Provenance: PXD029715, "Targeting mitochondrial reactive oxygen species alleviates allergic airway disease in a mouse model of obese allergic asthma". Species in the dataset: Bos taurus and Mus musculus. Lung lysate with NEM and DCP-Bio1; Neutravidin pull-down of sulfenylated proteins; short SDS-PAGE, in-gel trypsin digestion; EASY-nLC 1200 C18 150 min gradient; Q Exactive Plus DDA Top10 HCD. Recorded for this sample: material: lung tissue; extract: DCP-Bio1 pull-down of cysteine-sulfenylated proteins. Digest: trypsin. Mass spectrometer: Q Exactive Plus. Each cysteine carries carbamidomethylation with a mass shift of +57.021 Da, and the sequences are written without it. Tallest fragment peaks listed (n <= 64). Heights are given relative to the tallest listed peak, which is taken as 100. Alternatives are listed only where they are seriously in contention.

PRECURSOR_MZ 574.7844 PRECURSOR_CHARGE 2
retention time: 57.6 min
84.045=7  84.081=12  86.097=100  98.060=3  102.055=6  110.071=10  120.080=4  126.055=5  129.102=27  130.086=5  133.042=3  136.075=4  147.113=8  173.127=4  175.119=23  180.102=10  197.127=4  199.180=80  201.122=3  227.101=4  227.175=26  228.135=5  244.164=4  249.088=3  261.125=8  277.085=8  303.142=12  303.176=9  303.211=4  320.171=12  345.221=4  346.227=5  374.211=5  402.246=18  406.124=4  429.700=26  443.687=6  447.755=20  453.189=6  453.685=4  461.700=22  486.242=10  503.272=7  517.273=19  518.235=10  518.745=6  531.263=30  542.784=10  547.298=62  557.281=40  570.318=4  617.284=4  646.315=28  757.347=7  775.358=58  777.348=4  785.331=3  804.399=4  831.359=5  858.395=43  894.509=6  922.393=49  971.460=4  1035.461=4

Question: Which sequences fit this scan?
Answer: LLM[Oxidation]EEDVQR - firm, 99%

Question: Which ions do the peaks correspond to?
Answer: 84.045 = imm. E-H2O, 86.097 = imm. L/I, 102.055 = imm. E, 175.119 = y1, 199.180 = a2, 227.175 = b2, 228.135 = int(VQ), 249.088 = int(M[Oxidation]E-CO), 261.125 = int(LM[Oxidation]), 277.085 = int(M[Oxidation]E), 303.176 = y2, 374.211 = b3, 402.246 = y3, 406.124 = int(M[Oxidation]EE), 429.700 = y7-CH4SO 2+, 453.189 = y7-NH3 2+, 461.700 = y7 2+, 517.273 = y4, 542.784 = precursor-CH4SO 2+, 646.315 = y5, 757.347 = y6-H2O, 775.358 = y6, 858.395 = y7-CH4SO, 922.393 = y7

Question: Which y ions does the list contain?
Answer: y1, y2, y3, y4, y5, y6 and y7.

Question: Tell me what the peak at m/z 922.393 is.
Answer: m/z 922.393 = y7; the last 7 residues (MEEDVQR), charge 1+.